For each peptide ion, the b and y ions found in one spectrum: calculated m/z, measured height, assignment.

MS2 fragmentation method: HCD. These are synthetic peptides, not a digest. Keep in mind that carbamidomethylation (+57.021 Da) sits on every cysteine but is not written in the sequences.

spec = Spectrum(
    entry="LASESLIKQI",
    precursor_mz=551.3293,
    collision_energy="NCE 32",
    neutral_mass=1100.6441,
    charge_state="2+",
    mz=[388.26, 185.13, 917.53, 988.57, 701.46, 132.10, 970.56, 260.16, 501.34, 272.16, 601.32, 830.50, 488.24, 614.42, 485.78, 714.40],
    intensity=[100, 99, 65, 47, 45, 40, 40, 35, 33, 24, 19, 19, 16, 10, 9, 7],
    assignment=["y3", "b2", "y8", "y9", "y6", "y1", "b9", "y2", "y4", "b3", "b6", "y7", "b5", "y5", "b9++", "b7"]
)

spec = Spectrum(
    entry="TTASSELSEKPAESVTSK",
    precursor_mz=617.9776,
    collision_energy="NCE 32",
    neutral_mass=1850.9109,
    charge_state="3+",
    mz=[825.42, 818.43, 789.90, 203.10, 1162.59, 746.38, 234.14, 335.19, 638.34, 946.52, 147.11, 581.80, 409.72, 521.29, 875.94, 1075.56, 650.34, 702.86, 721.37, 1275.68],
    intensity=[100, 73, 62, 41, 24, 23, 22, 18, 14, 14, 13, 12, 11, 11, 10, 9, 5, 4, 3, 3],
    assignment=["y16++", "y8", "y15++", "b2", "y11", "y14++", "y2", "y3", "y12++", "y9", "y1", "y11++", "y8++", "y5", "y17++", "y10", "y6", "y13++", "y7", "y12"]
)

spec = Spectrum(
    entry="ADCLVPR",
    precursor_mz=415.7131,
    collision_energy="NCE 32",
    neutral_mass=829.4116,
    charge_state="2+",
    mz=[484.32, 371.24, 272.17, 644.35, 175.12, 347.10, 187.07, 759.38, 322.68],
    intensity=[100, 89, 88, 72, 31, 24, 21, 14, 9],
    assignment=["y4", "y3", "y2", "y5", "y1", "b3", "b2", "y6", "y5++"]
)

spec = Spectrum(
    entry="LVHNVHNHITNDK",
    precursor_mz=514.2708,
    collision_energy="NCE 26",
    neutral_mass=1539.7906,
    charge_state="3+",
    mz=[664.83, 596.30, 213.16, 697.85, 477.23, 350.22, 714.36, 421.21, 147.11, 476.25, 590.31, 727.37, 350.70, 364.19, 407.72, 489.74, 539.28, 700.39, 841.42, 262.14, 464.26, 532.79, 563.33, 583.31],
    intensity=[100, 25, 11, 11, 10, 8, 8, 7, 6, 6, 6, 5, 3, 3, 3, 3, 3, 3, 3, 2, 2, 2, 2, 2],
    assignment=["y11++", "y10++", "b2", "b12++", "y4", "b3", "y12++", "y7++", "y1", "b8++", "y5", "y6", "b6++", "y6++", "b7++", "y8++", "y9++", "b6", "y7", "y2", "b4", "b9++", "b5", "b10++"]
)

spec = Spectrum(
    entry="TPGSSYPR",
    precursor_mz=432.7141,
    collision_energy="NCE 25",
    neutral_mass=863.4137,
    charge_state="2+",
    mz=[382.19, 666.32, 199.11, 609.30, 522.27, 763.37, 256.13, 272.17, 343.16, 435.24, 175.12],
    intensity=[100, 41, 12, 10, 9, 7, 3, 3, 3, 3, 2],
    assignment=["y7++", "y6", "b2", "y5", "y4", "y7", "b3", "y2", "b4", "y3", "y1"]
)

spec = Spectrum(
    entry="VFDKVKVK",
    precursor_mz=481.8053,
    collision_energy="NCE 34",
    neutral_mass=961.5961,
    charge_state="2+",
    mz=[716.47, 147.11, 432.27, 863.53, 374.28, 601.44, 490.27, 589.33, 246.18, 247.14, 358.74, 362.17, 816.50, 301.22, 408.75],
    intensity=[100, 92, 88, 46, 38, 34, 30, 29, 28, 25, 16, 13, 11, 6, 4],
    assignment=["y6", "y1", "y7++", "y7", "y3", "y5", "b4", "b5", "y2", "b2", "y6++", "b3", "b7", "y5++", "b7++"]
)

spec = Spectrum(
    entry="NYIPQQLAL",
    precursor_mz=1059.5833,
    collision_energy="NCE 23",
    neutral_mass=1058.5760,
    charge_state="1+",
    mz=[669.39, 857.45, 928.49, 744.37, 782.48, 391.20, 444.28, 278.11, 616.31],
    intensity=[100, 15, 10, 6, 5, 3, 2, 1, 1],
    assignment=["y6", "b7", "b8", "b6", "y7", "b3", "y4", "b2", "b5"]
)

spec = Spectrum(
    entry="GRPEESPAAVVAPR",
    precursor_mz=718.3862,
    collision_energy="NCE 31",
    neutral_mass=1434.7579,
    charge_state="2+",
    mz=[1222.64, 214.13, 867.50, 611.82, 780.47, 996.55, 1164.60, 448.22, 569.27, 994.50, 440.23, 497.75, 895.43, 1093.56, 175.12, 272.17, 343.21, 442.28, 547.29, 656.30, 1125.59, 1261.65, 541.35],
    intensity=[100, 54, 40, 39, 36, 32, 27, 20, 18, 18, 16, 15, 14, 14, 13, 13, 4, 4, 4, 3, 3, 3, 2],
    assignment=["y12", "b2", "y9", "y12++", "y8", "y10", "b12", "b9++", "b5", "b10", "b4", "b10++", "b9", "b11", "y1", "y2", "y3", "y4", "b11++", "b6", "y11", "b13", "y5"]
)

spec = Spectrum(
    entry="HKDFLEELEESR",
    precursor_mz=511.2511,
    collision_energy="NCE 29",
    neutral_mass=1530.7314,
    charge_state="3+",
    mz=[520.24, 633.32, 762.36, 391.19, 262.15, 891.41, 450.22, 899.43, 770.38, 641.34, 385.70, 317.16, 321.17, 506.76, 175.12, 528.26, 266.16, 381.19, 571.28, 1012.51, 697.84, 264.63],
    intensity=[100, 70, 57, 43, 32, 29, 27, 20, 18, 17, 13, 11, 11, 10, 9, 9, 5, 4, 3, 3, 2, 1],
    assignment=["y4", "y5", "y6", "y3", "y2", "y7", "b7++", "b7", "b6", "b5", "b6++", "y5++", "b5++", "b8++", "y1", "b4", "b2", "b3", "b9++", "b8", "y11++", "b4++"]
)

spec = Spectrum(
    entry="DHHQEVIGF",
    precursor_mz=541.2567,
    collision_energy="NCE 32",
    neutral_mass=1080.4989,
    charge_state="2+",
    mz=[746.32, 166.09, 647.25, 223.11, 324.13, 373.66, 859.41, 390.15, 518.21, 336.19, 916.43, 430.21, 253.09],
    intensity=[100, 83, 73, 71, 57, 52, 21, 16, 15, 9, 9, 6, 5],
    assignment=["b6", "y1", "b5", "y2", "b5++", "b6++", "b7", "b3", "b4", "y3", "b8", "b7++", "b2"]
)

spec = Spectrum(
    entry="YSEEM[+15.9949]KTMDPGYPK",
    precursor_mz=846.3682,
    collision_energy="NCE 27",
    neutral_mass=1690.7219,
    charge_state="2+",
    mz=[561.30, 1131.43, 244.17, 1448.57, 908.42, 1036.51],
    intensity=[100, 49, 40, 11, 9, 3],
    assignment=["y5", "b9", "y2", "b12", "y8", "y9"]
)